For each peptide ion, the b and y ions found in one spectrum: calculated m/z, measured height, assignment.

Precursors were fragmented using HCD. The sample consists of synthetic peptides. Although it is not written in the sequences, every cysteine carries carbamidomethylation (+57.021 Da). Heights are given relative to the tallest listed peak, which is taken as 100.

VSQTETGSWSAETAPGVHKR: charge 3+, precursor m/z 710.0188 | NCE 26
175.119	7	y1
187.108	13	b2
315.166	6	b3
347.211	12	y6++
416.214	9	b4
433.254	2	y8++
440.273	3	y3
545.257	2	b5
576.810	10	y11++
596.363	2	y5
646.304	6	b6
669.849	14	y12++
693.415	38	y6
713.365	8	y13++
741.876	44	y14++
764.453	9	y7
792.400	87	y15++
856.921	56	y16++
865.500	9	y8
907.445	100	y17++
971.474	21	y18++
994.543	8	y9
1014.990	35	y19++
1065.580	2	y10
1152.612	6	y11

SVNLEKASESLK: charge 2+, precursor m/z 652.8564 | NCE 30
147.113	12	y1
187.108	45	b2
260.197	4	y2
347.229	11	y3
476.271	6	y4
502.785	8	y9++
559.806	100	y10++
563.304	25	y5
609.340	5	y11++
634.341	45	y6
671.372	6	b6
742.409	3	b7
762.436	1	y7
829.441	1	b8
891.478	1	y8
958.484	2	b9
1004.562	2	y9
1045.516	2	b10
1118.605	47	y10
1158.600	1	b11

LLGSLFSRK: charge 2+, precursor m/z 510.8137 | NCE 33
147.113	1	y1
227.175	14	b2
284.197	4	b3
325.703	1	y5++
369.219	4	y6++
371.229	2	b4
390.246	4	y3
397.730	14	y7++
454.272	17	y8++
537.314	16	y4
650.398	10	y5
737.430	9	y6
794.452	100	y7
907.536	14	y8

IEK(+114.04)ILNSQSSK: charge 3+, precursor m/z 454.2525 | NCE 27
147.113	9	y1
234.145	8	y2
243.134	33	b2
268.637	3	y5++
299.682	6	b4++
321.177	27	y3
356.224	13	b5++
449.235	16	y4
485.272	25	b3
536.267	64	y5
559.812	26	y9++
598.356	33	b4
650.310	100	y6
711.440	10	b5
763.394	42	y7
876.479	15	y8